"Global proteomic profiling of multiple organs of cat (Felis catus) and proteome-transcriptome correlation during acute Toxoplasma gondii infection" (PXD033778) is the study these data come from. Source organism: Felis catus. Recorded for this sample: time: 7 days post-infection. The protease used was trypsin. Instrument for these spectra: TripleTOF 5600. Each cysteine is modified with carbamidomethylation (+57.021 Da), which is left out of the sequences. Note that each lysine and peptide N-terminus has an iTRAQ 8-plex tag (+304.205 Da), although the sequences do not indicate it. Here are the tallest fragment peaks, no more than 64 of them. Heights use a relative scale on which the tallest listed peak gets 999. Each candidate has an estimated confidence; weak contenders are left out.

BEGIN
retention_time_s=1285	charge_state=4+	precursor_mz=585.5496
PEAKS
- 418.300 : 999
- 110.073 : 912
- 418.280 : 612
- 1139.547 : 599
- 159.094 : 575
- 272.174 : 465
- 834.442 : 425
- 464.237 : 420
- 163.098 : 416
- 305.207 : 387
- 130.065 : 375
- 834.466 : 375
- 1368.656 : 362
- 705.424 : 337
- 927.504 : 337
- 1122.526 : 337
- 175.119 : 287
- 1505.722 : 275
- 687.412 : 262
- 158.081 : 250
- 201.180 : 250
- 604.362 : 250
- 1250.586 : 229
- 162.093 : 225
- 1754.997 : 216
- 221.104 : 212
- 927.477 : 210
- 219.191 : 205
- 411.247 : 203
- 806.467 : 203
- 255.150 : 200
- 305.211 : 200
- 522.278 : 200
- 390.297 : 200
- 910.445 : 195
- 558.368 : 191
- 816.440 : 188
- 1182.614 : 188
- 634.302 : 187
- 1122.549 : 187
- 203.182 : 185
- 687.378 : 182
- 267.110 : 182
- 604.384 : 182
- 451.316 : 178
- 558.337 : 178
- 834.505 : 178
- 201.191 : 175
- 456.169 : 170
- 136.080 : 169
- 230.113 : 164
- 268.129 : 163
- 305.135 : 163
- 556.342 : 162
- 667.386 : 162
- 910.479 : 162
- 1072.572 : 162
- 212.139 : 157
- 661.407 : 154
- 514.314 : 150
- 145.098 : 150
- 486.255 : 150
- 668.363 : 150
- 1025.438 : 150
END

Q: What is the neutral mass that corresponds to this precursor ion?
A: The neutral mass is 2338.169 Da, from (m/z − 1.00728) × 4.

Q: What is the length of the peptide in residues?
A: Length: 16 residues.

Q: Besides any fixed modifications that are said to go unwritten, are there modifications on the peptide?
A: None to report.

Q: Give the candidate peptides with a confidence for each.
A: LWTEHTQPDNEQQRPR
Reliability: 99%

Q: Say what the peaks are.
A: 418.300 = b1, 110.073 = immonium H, 1139.547 = y9, 159.094 = immonium W, 272.174 = y2, 464.237 = y7++, 834.466 = b4, 1368.656 = y11, 705.424 = b3, 1122.526 = y9-NH3, 175.119 = y1, 1505.722 = y12, 687.412 = b3-H2O, 1250.586 = y10-NH3, 927.477 = y7, 411.247 = y3-NH3, 806.467 = a4, 305.211 = cleaved tag, 390.297 = a1, 910.445 = y7-NH3, 816.440 = b4-H2O, 1182.614 = b7-H2O, 634.302 = y10++, 267.110 = int(EH), 604.384 = b2, 456.169 = int(PDNE), 230.113 = int(TQ), 556.342 = y4, 1072.572 = b6

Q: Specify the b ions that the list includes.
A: b1, b2, b3, b4 and b6.

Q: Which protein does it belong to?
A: Intersectin 1 (ITSN1, A0ABI7YSG7), residues 659 to 674.

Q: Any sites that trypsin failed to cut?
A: No missed sites.